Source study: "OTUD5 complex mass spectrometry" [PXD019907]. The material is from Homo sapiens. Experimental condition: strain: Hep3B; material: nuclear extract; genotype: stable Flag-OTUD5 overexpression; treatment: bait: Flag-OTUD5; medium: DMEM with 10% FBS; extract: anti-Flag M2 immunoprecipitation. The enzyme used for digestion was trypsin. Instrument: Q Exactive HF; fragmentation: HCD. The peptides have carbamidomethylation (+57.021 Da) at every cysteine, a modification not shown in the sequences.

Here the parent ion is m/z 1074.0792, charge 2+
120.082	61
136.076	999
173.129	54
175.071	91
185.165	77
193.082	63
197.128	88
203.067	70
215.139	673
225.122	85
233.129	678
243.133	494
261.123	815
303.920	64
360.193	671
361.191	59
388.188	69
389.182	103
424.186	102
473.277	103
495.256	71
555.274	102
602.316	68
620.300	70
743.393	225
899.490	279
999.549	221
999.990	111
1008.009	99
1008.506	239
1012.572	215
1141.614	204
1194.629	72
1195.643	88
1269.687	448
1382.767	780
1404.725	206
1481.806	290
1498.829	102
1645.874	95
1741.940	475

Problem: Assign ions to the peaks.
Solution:
743.393 y7
899.490 y8
1012.572 y9
1141.614 y10
1269.687 y11
1382.767 y12
1481.806 y13
1741.940 y15
243.133 b2
1404.725 b11
225.122 b2-H2O
388.188 b3-H2O
215.139 a2
233.129 int YP-CO
261.123 int YP
360.193 int PYV
424.186 int YPY
473.277 int PYVI
555.274 int PTLNE
136.076 imm(Y)

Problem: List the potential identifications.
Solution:
1. EIYPYVIQELRPTLNELG (confidence 0.99)